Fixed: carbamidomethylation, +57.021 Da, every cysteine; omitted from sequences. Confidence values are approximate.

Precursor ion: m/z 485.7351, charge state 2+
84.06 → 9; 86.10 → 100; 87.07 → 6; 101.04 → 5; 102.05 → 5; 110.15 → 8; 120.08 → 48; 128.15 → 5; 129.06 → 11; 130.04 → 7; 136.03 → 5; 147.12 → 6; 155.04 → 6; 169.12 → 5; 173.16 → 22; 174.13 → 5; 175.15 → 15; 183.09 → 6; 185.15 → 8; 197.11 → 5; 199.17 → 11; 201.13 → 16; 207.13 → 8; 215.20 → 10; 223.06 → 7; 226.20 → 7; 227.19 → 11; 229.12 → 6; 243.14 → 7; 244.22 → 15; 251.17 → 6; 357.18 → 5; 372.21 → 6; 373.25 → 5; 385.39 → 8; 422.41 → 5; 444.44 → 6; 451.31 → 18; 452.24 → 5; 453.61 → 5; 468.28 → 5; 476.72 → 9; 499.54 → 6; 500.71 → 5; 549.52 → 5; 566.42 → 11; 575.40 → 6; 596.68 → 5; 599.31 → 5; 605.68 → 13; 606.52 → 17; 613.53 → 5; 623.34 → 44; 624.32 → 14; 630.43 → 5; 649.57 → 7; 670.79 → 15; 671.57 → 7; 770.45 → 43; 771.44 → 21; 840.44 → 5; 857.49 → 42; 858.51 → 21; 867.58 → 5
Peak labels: y1 +R 175.15, y3 +FE 451.31, y4 +D 566.42, y5 +G 623.34, y6 +F 770.45, y7 +S 857.49, b2 +LS 201.13, y7-NH3 840.44, b2-H2O 183.09, a2 173.16, precursor-H2O++ 476.72, immonium F 120.08, y3 M+1 452.24, y5 M+1 624.32, y6 M+1 771.44, y7 M+1 858.51
Interpretation: LSFGDFER (high, 99%)
Elemental formula: C44H63N11O14
Theoretical neutral mass: 969.4556 Da
Mass error: +0.1 ppm
Matched intensity: 44%
Bond coverage: 6 of 7
Species: Toxoplasma gondii
Precursor neutral mass: 969.456 Da
Residues whose order the peaks leave open: F6-E7

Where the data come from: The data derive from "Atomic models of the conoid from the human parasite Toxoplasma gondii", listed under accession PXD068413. Sampled organism(s): Toxoplasma gondii. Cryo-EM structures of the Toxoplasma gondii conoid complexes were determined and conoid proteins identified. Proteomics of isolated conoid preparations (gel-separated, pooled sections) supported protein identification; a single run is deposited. Proteolytic enzyme: trypsin. Spectrometer: Orbitrap Eclipse. Fragment m/z values are accurate only to about 0.5.